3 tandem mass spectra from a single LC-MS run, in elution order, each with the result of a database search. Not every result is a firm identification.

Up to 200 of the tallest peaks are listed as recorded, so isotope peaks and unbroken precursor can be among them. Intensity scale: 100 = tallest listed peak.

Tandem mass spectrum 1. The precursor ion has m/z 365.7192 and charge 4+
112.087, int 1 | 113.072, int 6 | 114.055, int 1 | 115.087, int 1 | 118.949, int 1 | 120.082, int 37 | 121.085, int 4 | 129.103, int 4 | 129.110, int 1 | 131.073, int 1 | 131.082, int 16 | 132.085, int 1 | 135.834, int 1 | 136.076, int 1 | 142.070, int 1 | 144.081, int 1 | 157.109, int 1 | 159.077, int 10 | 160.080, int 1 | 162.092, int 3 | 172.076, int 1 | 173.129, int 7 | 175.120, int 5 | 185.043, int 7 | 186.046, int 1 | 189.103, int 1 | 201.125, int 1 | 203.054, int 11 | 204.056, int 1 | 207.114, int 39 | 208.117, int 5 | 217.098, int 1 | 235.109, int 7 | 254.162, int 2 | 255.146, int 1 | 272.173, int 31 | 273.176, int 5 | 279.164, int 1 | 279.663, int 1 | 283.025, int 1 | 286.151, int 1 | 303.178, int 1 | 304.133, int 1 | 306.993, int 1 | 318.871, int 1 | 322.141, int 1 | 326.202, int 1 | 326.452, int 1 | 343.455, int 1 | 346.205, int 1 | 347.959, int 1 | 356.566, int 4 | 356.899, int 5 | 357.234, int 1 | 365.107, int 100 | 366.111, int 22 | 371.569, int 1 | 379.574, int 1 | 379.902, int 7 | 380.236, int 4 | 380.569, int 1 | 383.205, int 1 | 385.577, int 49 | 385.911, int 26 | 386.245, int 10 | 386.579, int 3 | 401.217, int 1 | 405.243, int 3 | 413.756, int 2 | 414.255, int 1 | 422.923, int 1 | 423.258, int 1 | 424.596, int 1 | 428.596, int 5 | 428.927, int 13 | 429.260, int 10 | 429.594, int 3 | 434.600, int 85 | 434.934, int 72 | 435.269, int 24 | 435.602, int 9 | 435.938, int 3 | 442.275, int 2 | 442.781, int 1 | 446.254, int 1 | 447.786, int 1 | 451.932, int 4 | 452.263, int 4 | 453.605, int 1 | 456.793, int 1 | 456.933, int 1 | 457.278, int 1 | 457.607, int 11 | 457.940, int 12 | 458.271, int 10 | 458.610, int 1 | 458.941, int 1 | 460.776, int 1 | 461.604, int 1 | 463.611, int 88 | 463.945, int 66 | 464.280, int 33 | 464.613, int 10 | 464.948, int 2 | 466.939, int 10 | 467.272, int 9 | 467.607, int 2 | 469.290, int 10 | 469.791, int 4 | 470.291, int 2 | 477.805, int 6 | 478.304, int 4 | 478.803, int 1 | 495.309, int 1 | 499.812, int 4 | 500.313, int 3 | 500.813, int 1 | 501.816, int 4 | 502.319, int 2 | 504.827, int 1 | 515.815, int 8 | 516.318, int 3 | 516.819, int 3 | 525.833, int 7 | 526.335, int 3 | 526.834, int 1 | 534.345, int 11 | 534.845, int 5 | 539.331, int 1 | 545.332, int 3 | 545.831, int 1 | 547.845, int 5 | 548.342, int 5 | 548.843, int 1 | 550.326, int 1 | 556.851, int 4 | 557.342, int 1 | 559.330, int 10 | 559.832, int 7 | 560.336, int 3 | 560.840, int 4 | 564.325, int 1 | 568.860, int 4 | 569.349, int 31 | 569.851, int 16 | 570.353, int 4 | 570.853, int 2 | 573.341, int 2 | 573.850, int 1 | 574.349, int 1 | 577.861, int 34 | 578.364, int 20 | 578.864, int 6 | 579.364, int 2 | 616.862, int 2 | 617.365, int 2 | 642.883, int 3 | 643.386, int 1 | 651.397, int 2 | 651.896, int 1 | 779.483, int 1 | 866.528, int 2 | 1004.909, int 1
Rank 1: ASFSIKIRREPR (99%)
Identified fragments: y1 = 175.12, y2 = 272.17, y3 = 401.22, y4²⁺ = 279.16, y6²⁺ = 413.76, y7²⁺ = 477.81, y7³⁺ = 318.87, y8²⁺ = 534.35, y8³⁺ = 356.57, y9²⁺ = 577.86, y9³⁺ = 385.58, y10²⁺ = 651.40, y10³⁺ = 434.60, y10⁴⁺ = 326.20, y11³⁺ = 463.61, y11⁴⁺ = 347.96, b2 = 159.08, y1-H2O = 157.11, y2-H2O = 254.16, y2-NH3 = 255.15, y3-H2O = 383.21, y6-NH3²⁺ = 405.24, y7-NH3²⁺ = 469.29, y8-NH3²⁺ = 525.83, y9-H2O²⁺ = 568.86, y9-NH3²⁺ = 569.35, y10-NH3²⁺ = 642.88, a2 = 131.08, internal SI-CO = 173.13, internal SI = 201.13, internal SF-CO = 207.11, internal SF-H2O = 217.10, internal SF = 235.11, internal RE = 286.15, internal SFS-H2O = 304.13, internal SFS = 322.14, immonium R-NH3 = 112.09, immonium F = 120.08, immonium F isotope = 121.09, a2 isotope = 132.09, b2 isotope = 160.08, internal SF-CO isotope = 208.12, y2 isotope = 273.18, y10⁴⁺ isotope = 326.45, y8³⁺ isotope = 356.90, y8³⁺ 2nd isotope = 357.23, y9³⁺ isotope = 385.91, y9³⁺ 2nd isotope = 386.25, y9³⁺ 3rd isotope = 386.58, y6²⁺ isotope = 414.26, y10³⁺ isotope = 434.93, y10³⁺ 2nd isotope = 435.27, y10³⁺ 3rd isotope = 435.60, y11³⁺ isotope = 463.95, y11³⁺ 2nd isotope = 464.28, y11³⁺ 3rd isotope = 464.61, y7-NH3²⁺ isotope = 469.79, y7-NH3²⁺ 2nd isotope = 470.29, y7²⁺ isotope = 478.30, y7²⁺ 2nd isotope = 478.80, y8-NH3²⁺ isotope = 526.34, y8-NH3²⁺ 2nd isotope = 526.83, y8²⁺ isotope = 534.85, y9-NH3²⁺ isotope = 569.85, y9-NH3²⁺ 2nd isotope = 570.35, y9-NH3²⁺ 3rd isotope = 570.85, y9²⁺ isotope = 578.36, y9²⁺ 2nd isotope = 578.86, y9²⁺ 3rd isotope = 579.36, y10-NH3²⁺ isotope = 643.39, y10²⁺ isotope = 651.90

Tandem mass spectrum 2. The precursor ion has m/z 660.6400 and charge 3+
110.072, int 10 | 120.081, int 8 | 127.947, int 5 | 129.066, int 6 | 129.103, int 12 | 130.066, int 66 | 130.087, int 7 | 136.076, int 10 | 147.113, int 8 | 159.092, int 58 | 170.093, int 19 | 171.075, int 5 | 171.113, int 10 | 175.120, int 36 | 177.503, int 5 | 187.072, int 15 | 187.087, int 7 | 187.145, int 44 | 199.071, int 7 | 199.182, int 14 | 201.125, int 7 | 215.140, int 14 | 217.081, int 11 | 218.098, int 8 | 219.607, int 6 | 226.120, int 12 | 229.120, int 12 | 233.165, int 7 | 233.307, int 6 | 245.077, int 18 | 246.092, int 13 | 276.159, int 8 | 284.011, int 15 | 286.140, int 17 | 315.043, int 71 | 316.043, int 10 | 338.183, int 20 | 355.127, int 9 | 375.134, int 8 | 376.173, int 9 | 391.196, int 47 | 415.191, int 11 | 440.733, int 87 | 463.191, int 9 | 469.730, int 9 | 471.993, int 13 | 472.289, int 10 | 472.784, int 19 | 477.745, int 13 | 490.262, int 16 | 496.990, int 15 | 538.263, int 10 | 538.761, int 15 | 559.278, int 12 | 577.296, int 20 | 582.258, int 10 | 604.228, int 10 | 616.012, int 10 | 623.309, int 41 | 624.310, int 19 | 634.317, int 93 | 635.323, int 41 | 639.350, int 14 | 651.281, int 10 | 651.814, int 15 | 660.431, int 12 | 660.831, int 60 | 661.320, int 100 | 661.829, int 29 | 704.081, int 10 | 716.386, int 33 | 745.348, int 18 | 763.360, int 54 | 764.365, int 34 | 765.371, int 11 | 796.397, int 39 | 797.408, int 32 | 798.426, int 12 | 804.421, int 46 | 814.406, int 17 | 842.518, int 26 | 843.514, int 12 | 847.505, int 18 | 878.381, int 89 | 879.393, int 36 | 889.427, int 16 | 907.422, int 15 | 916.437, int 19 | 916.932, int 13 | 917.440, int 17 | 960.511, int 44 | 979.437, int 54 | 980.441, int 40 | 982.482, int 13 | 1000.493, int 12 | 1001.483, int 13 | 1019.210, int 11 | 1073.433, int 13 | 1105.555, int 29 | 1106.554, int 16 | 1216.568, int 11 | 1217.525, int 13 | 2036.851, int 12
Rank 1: DLIDKQ[+0.9840]TWTDEGSVSER (80%); or DLIDKQTWTDEGSVSER isolated at M+1 (10%)
Identified fragments, assuming the first: y1 = 175.12, y3 = 391.20, y4 = 490.26, y5 = 577.30, y6 = 634.32, y7 = 763.36, y8 = 878.38, y9 = 979.44, b2 = 229.12, b8 = 1001.48, y5-H2O = 559.28, y7-H2O = 745.35, a2 = 201.13, immonium W = 159.09, y6 isotope = 635.32, y7 isotope = 764.37, y7 2nd isotope = 765.37, y9 isotope = 980.44

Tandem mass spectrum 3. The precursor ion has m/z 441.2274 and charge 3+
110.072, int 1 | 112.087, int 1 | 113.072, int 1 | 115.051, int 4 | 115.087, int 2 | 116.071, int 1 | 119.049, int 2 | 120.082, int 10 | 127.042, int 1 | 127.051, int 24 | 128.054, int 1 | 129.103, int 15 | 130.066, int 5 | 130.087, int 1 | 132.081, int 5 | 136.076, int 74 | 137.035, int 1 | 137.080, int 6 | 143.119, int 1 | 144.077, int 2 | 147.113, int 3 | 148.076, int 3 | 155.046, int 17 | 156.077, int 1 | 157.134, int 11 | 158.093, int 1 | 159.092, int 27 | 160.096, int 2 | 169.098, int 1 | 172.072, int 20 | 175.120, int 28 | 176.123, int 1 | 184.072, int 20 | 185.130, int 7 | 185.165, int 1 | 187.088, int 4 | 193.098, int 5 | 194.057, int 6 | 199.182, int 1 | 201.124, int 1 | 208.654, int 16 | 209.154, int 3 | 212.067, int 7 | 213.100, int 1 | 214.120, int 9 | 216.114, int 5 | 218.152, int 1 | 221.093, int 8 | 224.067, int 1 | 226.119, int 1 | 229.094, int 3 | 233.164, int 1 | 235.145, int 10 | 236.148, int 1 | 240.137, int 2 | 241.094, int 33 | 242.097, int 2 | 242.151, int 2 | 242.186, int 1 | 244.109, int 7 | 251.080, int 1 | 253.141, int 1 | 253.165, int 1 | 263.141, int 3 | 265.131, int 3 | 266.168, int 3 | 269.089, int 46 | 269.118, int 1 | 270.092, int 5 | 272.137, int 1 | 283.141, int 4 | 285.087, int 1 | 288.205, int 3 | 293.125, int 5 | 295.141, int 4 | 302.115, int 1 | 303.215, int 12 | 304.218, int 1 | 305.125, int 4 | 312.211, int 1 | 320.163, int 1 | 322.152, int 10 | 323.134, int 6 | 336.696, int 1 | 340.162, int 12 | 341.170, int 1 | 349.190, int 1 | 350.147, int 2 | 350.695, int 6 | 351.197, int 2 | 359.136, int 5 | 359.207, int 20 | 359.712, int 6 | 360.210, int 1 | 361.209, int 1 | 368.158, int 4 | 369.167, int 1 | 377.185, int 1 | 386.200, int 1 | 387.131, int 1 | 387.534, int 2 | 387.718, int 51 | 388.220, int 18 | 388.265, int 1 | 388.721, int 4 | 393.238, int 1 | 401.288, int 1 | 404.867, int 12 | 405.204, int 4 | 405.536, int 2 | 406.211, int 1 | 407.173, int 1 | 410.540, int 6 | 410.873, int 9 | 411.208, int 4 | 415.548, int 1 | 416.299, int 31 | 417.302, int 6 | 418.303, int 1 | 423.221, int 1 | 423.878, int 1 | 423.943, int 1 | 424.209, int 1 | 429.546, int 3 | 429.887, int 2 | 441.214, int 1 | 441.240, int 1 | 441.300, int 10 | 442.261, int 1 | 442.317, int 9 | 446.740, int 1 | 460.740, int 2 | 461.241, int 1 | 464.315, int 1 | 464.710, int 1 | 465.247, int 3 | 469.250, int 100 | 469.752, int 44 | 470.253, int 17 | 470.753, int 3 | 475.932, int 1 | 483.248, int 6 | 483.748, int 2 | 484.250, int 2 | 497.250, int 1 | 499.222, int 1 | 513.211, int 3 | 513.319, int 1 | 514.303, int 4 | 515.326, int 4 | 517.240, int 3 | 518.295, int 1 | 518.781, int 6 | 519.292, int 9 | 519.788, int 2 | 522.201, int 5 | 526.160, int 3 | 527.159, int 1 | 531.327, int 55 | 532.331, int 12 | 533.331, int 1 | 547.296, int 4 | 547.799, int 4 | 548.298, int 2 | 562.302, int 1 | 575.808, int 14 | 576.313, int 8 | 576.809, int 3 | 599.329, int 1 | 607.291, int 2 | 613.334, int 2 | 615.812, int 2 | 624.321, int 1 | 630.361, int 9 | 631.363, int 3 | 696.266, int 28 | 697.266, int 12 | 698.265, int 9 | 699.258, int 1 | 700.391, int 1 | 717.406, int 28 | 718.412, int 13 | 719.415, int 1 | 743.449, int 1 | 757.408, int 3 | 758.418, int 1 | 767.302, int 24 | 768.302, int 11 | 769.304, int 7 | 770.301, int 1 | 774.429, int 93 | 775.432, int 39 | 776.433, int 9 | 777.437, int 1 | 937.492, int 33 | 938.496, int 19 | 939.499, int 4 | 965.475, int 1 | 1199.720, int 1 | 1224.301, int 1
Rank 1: GNGGVYGWDLKR (99%)
Identified fragments: y1 = 175.12, y2 = 303.22, y3 = 416.30, y3²⁺ = 208.65, y4 = 531.33, y4²⁺ = 266.17, y5 = 717.41, y5²⁺ = 359.21, y6 = 774.43, y6²⁺ = 387.72, y7 = 937.49, y7²⁺ = 469.25, y8²⁺ = 518.78, y9²⁺ = 547.30, y10²⁺ = 575.81, b2 = 172.07, b3 = 229.09, y1-NH3 = 158.09, y4-H2O = 513.32, y4-NH3 = 514.30, y5-NH3²⁺ = 350.70, y6-NH3 = 757.41, y7-NH3²⁺ = 460.74, y11-NH3²⁺ = 624.32, b2-NH3 = 155.05, b3-NH3 = 212.07, b4-NH3 = 269.09, b5-NH3 = 368.16, a2 = 144.08, internal GG = 115.05, internal YG-CO = 193.10, internal GGV = 214.12, internal GW-CO = 216.11, internal YG = 221.09, internal VY-CO = 235.15, internal LK = 242.19, internal GW = 244.11, internal VY = 263.14, internal WD = 302.12, internal GVY = 320.16, internal GWD = 359.14, internal GGVY = 377.19, internal YGW = 407.17, internal YGWD = 522.20, immonium R-NH3 = 112.09, immonium Y = 136.08, immonium W = 159.09, immonium Y isotope = 137.08, immonium W isotope = 160.10, y1 isotope = 176.12, y3²⁺ isotope = 209.15, internal VY-CO isotope = 236.15, b4-NH3 isotope = 270.09, y2 isotope = 304.22, y5-NH3²⁺ isotope = 351.20, y5²⁺ isotope = 359.71, y5²⁺ 2nd isotope = 360.21, y6²⁺ isotope = 388.22, y6²⁺ 2nd isotope = 388.72, y3 isotope = 417.30, y3 2nd isotope = 418.30, y7-NH3²⁺ isotope = 461.24, y7²⁺ isotope = 469.75, y7²⁺ 2nd isotope = 470.25, y7²⁺ 3rd isotope = 470.75, y4 isotope = 532.33, y4 2nd isotope = 533.33, y9²⁺ isotope = 547.80, y9²⁺ 2nd isotope = 548.30, y10²⁺ isotope = 576.31, y10²⁺ 2nd isotope = 576.81, y5 isotope = 718.41, y5 2nd isotope = 719.42, y6-NH3 isotope = 758.42, y6 isotope = 775.43, y6 2nd isotope = 776.43, y6 3rd isotope = 777.44, y7 isotope = 938.50, y7 2nd isotope = 939.50

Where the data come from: Sample origin: Homo sapiens. enzyme=trypsin. Tandem mass spectra were obtained by HCD.